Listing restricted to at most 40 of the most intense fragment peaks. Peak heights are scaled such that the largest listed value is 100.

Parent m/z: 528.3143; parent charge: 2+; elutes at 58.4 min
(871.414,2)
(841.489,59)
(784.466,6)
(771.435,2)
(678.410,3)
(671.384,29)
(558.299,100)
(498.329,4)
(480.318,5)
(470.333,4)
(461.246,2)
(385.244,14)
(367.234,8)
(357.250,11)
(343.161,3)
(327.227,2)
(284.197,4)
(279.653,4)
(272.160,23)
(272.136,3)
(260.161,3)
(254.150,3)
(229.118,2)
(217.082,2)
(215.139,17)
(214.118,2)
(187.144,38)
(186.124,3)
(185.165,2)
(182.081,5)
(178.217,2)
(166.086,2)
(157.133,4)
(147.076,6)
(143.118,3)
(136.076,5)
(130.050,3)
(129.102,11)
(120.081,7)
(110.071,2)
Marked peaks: 558.299 = y6; 841.489 = y9; 187.144 = a2; 671.384 = y7; 272.160 = b3; 215.139 = b2; 385.244 = b4; 357.250 = a4; 367.234 = b4-H2O; 784.466 = y8; 480.318 = b5-H2O; 279.653 = y6²⁺; 470.333 = a5; 284.197 = int(LGL); 498.329 = b5; 254.150 = b3-H2O; 461.246 = y5
Best candidate: TLGLLPGARGT - 99%
PTMs: none; Formula: C46H82N14O14; Precursor mass error: +0.5 ppm; Share of listed intensity explained: 80%; Backbone bonds with an ion: 5 of 10; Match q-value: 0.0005; Protein match: Peroxisomal bifunctional enzyme (EHHADH, Q08426); Species: Homo sapiens; Measured neutral mass: 1054.614 Da; Order not shown by the fragments: T1-L2, G7-T11

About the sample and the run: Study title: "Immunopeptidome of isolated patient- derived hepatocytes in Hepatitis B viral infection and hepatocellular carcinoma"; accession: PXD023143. Taxonomy: Homo sapiens. Protease treatment was omitted before the peptides were measured. The fragmentation method was HCD, and the measurements were made on Orbitrap Fusion Lumos.